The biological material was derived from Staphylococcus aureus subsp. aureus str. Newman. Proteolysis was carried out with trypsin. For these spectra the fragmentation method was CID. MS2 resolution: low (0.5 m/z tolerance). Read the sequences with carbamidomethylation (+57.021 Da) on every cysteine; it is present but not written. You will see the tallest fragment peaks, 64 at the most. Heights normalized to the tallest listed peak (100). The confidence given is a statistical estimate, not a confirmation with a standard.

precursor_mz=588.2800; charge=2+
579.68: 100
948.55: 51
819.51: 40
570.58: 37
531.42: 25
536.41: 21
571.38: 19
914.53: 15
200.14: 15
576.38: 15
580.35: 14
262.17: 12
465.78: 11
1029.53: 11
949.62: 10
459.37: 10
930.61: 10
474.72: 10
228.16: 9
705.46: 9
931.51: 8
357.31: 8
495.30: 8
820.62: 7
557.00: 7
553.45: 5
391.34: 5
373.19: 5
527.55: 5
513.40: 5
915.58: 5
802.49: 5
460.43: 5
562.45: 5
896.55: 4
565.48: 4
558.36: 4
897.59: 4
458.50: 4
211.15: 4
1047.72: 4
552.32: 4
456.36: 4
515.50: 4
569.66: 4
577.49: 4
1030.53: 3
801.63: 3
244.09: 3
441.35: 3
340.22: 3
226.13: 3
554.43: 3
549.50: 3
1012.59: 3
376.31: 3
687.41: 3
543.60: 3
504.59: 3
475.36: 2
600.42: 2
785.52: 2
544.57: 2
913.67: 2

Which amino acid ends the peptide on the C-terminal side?
Lysine (K)

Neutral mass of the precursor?
It comes to 1174.545 Da, via (m/z − 1.00728) × 2.

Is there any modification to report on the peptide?
No reportable modification.

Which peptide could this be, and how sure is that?
1. NLENEGKEDK, probability 99%

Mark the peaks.
579.68 precursor-18^2; 948.55 y8; 819.51 y7; 531.42 y9^2; 914.53 b8; 200.14 a2; 576.38 y5; 262.17 y2; 465.78 y8-18^2; 1029.53 b9; 949.62 y8 M+1; 930.61 y8-18; 474.72 y8^2; 228.16 b2; 705.46 y6; 357.31 b3; 820.62 y7 M+1; 391.34 y3; 373.19 y3-18; 915.58 b8 M+1; 802.49 y7-17; 896.55 b8-18; 558.36 y5-18; 211.15 b2-17; 577.49 y5 M+1; 1030.53 b9 M+1; 340.22 b3-17; 1012.59 b9-17; 687.41 y6-18; 600.42 b5; 785.52 b7

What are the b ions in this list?
b2, b3, b5, b7, b8 and b9.

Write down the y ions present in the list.
y2, y3, y5, y6, y7, y8 and y9.